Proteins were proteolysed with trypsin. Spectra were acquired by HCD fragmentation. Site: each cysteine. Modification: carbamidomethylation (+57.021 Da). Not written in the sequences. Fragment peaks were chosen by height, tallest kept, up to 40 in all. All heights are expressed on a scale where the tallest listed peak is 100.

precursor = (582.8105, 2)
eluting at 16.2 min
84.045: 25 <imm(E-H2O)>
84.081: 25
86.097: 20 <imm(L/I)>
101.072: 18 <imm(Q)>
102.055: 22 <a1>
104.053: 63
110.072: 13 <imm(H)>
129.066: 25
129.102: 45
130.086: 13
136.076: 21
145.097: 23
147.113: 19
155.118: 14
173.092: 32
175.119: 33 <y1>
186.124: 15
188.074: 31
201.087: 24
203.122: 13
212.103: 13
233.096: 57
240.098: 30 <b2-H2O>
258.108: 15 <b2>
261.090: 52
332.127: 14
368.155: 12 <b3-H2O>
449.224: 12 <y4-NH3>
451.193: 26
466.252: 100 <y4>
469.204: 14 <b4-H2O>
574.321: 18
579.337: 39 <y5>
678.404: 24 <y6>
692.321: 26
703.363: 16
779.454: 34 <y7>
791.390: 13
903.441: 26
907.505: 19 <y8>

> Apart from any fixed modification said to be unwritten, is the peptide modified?
None to report.

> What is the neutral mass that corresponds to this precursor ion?
The neutral mass is 1163.606 Da, from (m/z − 1.00728) × 2.

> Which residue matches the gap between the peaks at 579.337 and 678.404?
The interval measures 99.067 and matches valine (V), residue mass 99.068.

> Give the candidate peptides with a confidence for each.
EQQTVIPGHR
Match confidence: near certain